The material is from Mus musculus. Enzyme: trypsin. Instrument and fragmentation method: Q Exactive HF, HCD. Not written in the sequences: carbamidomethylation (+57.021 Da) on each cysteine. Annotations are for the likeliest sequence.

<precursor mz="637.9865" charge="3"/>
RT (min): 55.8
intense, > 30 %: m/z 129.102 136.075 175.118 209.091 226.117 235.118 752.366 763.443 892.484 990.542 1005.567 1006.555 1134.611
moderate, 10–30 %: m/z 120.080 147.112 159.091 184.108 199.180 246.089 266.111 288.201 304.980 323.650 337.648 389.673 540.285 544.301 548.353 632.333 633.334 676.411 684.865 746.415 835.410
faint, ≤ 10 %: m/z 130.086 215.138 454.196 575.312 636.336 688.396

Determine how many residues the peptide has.
A total of 16 residues.

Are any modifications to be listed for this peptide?
No.

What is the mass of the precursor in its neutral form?
Subtract 1.00728 from the m/z and multiply the result by 3: 1910.938 Da.

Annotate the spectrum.
175.118 = y1 +R, 288.201 = y2 +L, 548.353 = y4 +FI, 676.411 = y5 +Q, 763.443 = y6 +S, 892.484 = y7 +E, 1005.567 = y8 +L, 1134.611 = y9 +E, 636.336 = y10²⁺ +H, 684.865 = y11²⁺ +P, 835.410 = y14²⁺ +DDA, 389.673 = b7²⁺, 454.196 = b8²⁺ +E, 746.415 = y6-NH3, 226.117 = b2-NH3, 235.118 = int PH, 120.080 = Imm-F

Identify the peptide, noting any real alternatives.
1) NKDDAPHELESQFILR (confident)

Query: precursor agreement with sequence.
A theoretical m/z of 637.9902 puts the error at -5.7 ppm.

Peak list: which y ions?
y1, y2, y4, y5, y6, y7, y8, y9, y10, y11 and y14.

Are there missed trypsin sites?
Missed cleavages: 1; C-terminal to K2.